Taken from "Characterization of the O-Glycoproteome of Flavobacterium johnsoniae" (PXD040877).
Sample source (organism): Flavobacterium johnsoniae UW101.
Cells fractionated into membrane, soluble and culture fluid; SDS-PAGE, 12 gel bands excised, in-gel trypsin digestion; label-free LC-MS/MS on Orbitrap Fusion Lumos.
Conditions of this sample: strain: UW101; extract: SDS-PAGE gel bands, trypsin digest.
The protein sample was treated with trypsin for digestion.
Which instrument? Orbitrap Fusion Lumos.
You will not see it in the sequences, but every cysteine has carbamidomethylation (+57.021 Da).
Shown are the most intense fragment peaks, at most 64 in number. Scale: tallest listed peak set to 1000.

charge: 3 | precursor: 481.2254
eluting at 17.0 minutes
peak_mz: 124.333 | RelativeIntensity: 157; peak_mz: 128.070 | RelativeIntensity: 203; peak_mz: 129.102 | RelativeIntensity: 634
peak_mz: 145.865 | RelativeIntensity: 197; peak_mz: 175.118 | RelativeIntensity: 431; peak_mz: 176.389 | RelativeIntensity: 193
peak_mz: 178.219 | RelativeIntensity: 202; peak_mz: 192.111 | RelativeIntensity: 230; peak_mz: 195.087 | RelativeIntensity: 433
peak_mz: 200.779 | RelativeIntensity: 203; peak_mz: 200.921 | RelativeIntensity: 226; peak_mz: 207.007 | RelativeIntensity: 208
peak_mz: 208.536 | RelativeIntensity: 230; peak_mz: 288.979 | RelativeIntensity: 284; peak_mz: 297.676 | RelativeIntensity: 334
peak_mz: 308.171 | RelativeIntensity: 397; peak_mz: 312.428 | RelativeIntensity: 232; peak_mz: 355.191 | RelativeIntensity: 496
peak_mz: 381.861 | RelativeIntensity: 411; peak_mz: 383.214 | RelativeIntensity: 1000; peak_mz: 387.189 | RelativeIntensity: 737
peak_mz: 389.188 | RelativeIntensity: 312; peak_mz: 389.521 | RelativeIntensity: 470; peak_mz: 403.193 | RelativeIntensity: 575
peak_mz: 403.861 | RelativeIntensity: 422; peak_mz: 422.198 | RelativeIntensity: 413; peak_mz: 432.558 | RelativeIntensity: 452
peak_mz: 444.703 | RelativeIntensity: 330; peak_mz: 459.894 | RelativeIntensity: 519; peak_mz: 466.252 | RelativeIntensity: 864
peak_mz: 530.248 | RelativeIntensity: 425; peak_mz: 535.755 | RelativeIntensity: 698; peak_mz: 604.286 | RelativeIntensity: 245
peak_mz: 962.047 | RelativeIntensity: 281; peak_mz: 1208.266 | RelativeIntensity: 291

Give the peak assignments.
175.118 is y1, 383.214 is y3, 192.111 is y3++, 530.248 is y4, 387.189 is y6++, 444.703 is y7++, 308.171 is b3, 466.252 is y4-CH4SO, 355.191 is y6-CH4SO++, 459.894 is p-CH4SO+++

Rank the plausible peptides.
* LGHM[Oxidation]VDDKM[Oxidation]HAR 99%

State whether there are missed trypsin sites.
Cleavage was missed after K8, for a total of 1.

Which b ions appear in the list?
b3.

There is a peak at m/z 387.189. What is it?
Ion: y6++. m/z: 387.189. Corresponds to the last 6 residues (DKMHAR), charge 2+.

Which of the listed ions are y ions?
y1, y3, y4, y6 and y7.